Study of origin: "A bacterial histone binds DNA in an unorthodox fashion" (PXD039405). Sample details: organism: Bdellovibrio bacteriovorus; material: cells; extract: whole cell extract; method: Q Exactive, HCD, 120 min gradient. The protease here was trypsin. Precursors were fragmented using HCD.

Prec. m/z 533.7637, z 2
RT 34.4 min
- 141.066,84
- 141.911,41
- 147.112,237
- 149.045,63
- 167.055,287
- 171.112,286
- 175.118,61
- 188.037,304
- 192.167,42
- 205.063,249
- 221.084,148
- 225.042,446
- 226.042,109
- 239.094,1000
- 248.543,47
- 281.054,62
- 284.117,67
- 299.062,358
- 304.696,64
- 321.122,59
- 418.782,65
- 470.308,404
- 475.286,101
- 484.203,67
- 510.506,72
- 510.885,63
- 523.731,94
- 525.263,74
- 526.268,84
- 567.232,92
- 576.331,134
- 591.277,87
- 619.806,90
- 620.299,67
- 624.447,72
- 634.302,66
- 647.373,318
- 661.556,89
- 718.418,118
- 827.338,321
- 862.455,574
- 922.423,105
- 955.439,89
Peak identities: [(141.066, "b2-CH4SO"), (147.112, "y1"), (205.063, "b2"), (475.286, "y5"), (576.331, "y6"), (647.373, "y7"), (718.418, "y8"), (862.455, "y10")]
Putative peptide: GM[+15.9949]GSAATSAAVK
Estimated probability: 0.99
Modifications: oxidation on M2; Molecular formula: C42H75N13O17S; Monoisotopic mass: 1065.5125 Da; Bonds covered: 6 of 11; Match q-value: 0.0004; Protein: Uncharacterized protein (B9G79_17835, A0A1Z3NCY4); Neutral mass: 1065.513 Da